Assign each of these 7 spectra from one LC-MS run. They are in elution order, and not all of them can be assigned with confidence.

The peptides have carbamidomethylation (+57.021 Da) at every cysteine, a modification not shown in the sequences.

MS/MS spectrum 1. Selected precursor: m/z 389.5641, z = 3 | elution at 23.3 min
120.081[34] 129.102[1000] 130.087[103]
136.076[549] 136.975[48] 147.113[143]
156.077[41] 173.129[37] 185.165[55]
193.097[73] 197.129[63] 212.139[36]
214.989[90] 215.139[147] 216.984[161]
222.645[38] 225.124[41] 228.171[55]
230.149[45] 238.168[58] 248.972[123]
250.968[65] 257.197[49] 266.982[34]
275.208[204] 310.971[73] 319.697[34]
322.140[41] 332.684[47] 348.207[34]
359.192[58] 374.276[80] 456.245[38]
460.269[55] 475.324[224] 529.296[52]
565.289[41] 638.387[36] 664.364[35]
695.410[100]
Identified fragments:
147.113	y1+ +K
275.208	y2+ +K
374.276	y3+ +V
475.324	y4+ +T
238.168	y4++
638.387	y5+ +Y
319.697	y5++
695.410	y6+ +G
348.207	y6++
230.149	b2+ +TK
359.192	b3+ +E
529.296	b5+ +LG
129.102	y1-H2O+
130.087	y1-NH3+
257.197	y2-H2O+
460.269	y8-H2O++
212.139	b2-H2O+
228.171	int VK
322.140	int GYT
136.076	Imm-Y
Top candidate: TKELGYTVKK
Assignment confidence: 0.99
Competing matches: nothing close
Modifications: none
Chemical formula: C53H91N13O16
Theoretical neutral mass: 1165.6707 Da
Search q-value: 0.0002
Observed mass: 1165.670 Da

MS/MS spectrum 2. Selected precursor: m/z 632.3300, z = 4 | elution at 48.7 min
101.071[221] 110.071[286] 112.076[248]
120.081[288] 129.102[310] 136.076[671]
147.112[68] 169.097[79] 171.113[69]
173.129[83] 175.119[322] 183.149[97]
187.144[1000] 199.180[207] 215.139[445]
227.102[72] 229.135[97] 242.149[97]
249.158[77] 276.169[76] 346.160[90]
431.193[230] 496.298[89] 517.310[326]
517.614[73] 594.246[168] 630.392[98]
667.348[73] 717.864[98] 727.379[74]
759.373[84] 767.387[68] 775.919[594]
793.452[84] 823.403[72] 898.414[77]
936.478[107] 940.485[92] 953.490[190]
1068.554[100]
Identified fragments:
175.119	y1+ +R
496.298	y4+ +IAH
940.485	y8+
775.919	y13++
517.614	y13+++
431.193	b3+ +[Acetyl]-PYQ
112.076	a1+
101.071	Imm-Q
110.071	Imm-H
136.076	Imm-Y
Top candidate: [Acetyl]-PYQYPALTPEQKKELSDIAHR
Assignment confidence: 0.90
Competing matches: nothing close
Modifications: acetylation on the N-terminus
Chemical formula: C114H176N30O35
Theoretical neutral mass: 2525.2914 Da
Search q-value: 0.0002
Observed mass: 2525.291 Da

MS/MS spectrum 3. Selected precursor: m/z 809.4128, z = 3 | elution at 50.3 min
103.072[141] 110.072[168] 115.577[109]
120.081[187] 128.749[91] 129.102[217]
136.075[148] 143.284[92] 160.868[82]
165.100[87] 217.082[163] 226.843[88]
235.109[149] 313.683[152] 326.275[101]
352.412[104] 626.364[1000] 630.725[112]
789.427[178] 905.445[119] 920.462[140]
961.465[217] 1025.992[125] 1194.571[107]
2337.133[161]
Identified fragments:
626.364	y6+
313.683	y6++
789.427	y7+ +Y
920.462	y8+ +M
217.082	b2+ +SE
905.445	b7+
1025.992	b19-NH3++
110.072	Imm-H
120.081	Imm-F
136.075	Imm-Y
Top candidate: SEFYKHIVLSGGSTMYPGLPSR
Assignment confidence: 0.60
Competing matches: nothing close
Observed mass: 2425.217 Da

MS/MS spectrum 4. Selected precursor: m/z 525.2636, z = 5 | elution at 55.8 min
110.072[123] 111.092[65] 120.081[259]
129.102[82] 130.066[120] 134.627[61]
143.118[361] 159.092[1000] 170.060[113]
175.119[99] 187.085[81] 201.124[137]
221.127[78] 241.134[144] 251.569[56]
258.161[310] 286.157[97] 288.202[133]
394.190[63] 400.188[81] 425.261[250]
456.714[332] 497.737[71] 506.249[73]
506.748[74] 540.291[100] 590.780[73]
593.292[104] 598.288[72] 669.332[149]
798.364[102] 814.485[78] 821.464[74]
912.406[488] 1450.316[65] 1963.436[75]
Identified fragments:
175.119	y1+ +R
288.202	y2+ +L
425.261	y3+ +H
540.291	y4+ +D
669.332	y5+ +E
798.364	y6+ +E
912.406	y7+ +N
456.714	y7++
506.249	y8++ +V
497.737	y8-NH3++
590.780	y9-NH3++
598.288	b10-H2O++
143.118	a2+
258.161	int VW-CO
286.157	int VW
110.072	Imm-H
120.081	Imm-F
159.092	Imm-W
506.748	y8++ 13C
Top candidate: GIWHNDNKTFLVWVNEEDHLR
Assignment confidence: 0.90
Competing matches: nothing close
Modifications: none
Chemical formula: C119H172N34O34
Theoretical neutral mass: 2621.2775 Da
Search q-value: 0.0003
Observed mass: 2621.282 Da

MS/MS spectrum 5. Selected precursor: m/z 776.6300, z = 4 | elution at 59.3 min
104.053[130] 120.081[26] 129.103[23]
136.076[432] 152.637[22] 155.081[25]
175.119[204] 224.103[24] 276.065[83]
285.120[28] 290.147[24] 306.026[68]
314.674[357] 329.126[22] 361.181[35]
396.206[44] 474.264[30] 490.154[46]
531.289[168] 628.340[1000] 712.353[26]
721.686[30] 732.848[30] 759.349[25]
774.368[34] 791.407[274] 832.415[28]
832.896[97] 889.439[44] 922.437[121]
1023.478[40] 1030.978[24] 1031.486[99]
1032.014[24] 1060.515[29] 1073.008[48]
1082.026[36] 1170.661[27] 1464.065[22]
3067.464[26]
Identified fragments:
175.119	y1+ +R
290.147	y2+ +D
361.181	y3+ +A
474.264	y4+ +I
531.289	y5+ +G
628.340	y6+ +P
314.674	y6++
791.407	y7+ +Y
396.206	y7++
276.065	b2+ +CD
490.154	b4+ +VD
759.349	b6+ +IR
832.415	b14++
774.368	y7-NH3+
155.081	int PG
104.053	Imm-M
136.076	Imm-Y
Top candidate: CDVDIRKDLYANTVLSGGSTM[Oxidation]YPGIADR
Assignment confidence: 0.90
Competing matches: nothing close
Modifications: oxidation on M21
Chemical formula: C131H211N37O46S2
Theoretical neutral mass: 3102.4750 Da
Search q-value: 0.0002
Observed mass: 3102.491 Da

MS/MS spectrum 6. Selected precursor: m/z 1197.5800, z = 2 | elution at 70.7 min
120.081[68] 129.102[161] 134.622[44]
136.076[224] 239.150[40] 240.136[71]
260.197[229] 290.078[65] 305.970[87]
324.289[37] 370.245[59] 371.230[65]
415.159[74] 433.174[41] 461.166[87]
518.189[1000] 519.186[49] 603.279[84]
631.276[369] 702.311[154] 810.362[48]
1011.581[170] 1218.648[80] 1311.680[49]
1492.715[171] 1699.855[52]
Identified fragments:
260.197	y2+ +KL
1218.648	y13+
1492.715	y15+ +CN
461.166	b4+
518.189	b5+ +G
631.276	b6+ +L
702.311	b7+ +A
370.245	y3-H2O+
371.230	y3-NH3+
433.174	a4+
603.279	a6+
136.076	Imm-Y
Top candidate: [Gln->pyro-Glu]-QGEYGLASICNGGGGASAM[Oxidation]LIQKL
Assignment confidence: 0.90
Competing matches: nothing close
Modifications: cyclisation to pyroglutamate on the N-terminus and oxidation on M19
Chemical formula: C101H164N28O35S2
Theoretical neutral mass: 2393.1355 Da
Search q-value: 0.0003
Observed mass: 2393.145 Da

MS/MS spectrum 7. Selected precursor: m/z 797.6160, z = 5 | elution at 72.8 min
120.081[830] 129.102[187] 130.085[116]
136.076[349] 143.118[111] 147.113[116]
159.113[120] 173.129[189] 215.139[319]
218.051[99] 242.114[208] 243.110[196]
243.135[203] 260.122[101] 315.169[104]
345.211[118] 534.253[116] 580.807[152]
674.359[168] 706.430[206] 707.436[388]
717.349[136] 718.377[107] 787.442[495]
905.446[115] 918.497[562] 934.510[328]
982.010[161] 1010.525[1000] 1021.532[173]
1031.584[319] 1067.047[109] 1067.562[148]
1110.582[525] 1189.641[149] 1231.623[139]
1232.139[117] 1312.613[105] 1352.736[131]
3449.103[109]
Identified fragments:
147.113	y1+ +K
534.253	y5+
717.349	y12++
982.010	y17++
1010.525	y18++ +G
1110.582	y20++ +SI
1231.623	y22++ +NQ
674.359	b5+
787.442	b6+ +L
934.510	b7+ +F
1021.532	b8+ +S
129.102	y1-H2O+
130.085	y1-NH3+
315.169	y3-NH3+
215.139	int TL
243.110	int NQ
120.081	Imm-F
136.076	Imm-Y
Top candidate: QFREILFSVDSSINQSIGGVILFHETLYQKDSQGK
Assignment confidence: 0.90
Competing matches: nothing close
Modifications: none
Chemical formula: C179H279N47O56
Theoretical neutral mass: 3983.0429 Da
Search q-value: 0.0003
Observed mass: 3983.044 Da

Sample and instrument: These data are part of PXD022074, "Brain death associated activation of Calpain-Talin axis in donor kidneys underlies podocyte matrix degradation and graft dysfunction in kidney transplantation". Species: Homo sapiens. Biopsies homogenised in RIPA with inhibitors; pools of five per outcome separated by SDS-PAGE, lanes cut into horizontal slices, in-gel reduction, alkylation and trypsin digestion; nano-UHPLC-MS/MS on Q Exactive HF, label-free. Conditions of this sample: run type: fraction series; material: kidney cortex biopsy, pooled; fraction: gel slice 15. Protein digestion was performed with trypsin. Recorded on Q Exactive HF.